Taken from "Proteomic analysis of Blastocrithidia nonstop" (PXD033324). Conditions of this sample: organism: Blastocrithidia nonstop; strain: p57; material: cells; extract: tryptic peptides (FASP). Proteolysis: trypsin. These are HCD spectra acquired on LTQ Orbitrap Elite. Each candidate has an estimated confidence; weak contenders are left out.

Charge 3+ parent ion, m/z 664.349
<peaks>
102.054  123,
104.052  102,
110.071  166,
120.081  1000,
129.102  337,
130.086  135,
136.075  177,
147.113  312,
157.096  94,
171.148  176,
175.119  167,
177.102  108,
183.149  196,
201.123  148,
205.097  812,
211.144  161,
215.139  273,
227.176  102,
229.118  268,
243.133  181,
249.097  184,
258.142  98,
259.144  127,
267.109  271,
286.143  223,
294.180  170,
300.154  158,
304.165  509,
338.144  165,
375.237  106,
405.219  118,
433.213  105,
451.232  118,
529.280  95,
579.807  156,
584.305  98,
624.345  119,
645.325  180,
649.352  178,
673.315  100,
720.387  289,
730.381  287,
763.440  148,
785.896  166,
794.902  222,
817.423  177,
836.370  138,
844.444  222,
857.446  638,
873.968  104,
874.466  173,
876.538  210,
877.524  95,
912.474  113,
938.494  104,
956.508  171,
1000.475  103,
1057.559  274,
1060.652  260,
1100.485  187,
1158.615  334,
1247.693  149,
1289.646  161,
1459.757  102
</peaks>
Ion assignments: 147.113: y1; 649.352: y6; 720.387: y7; 857.446: y8; 956.508: y9; 1057.559: y10; 529.280: y10^2; 1158.615: y11; 579.807: y11^2; 1289.646: y12; 645.325: y12^2; 1459.757: y14; 730.381: y14^2; 794.902: y15^2; 844.444: y16^2; 205.097: b2; 304.165: b3; 129.102: y1-18; 130.086: y1-17; 258.142: y2-17; 938.494: y9-18; 785.896: y15-18^2; 177.102: a2; 157.096: internal GV; 201.123: internal TV; 229.118: internal VE; 300.154: internal EGL; 433.213: internal MTTV; 102.054: imm(E); 104.052: imm(M); 110.071: imm(H); 120.081: imm(F)
Best candidate: FGVVEGLMTTVHATTATQK (near certain)
PTMs: none
Molecular formula: C87H143N23O28S
Share of listed intensity explained: 61%
Bonds covered: 12 of 18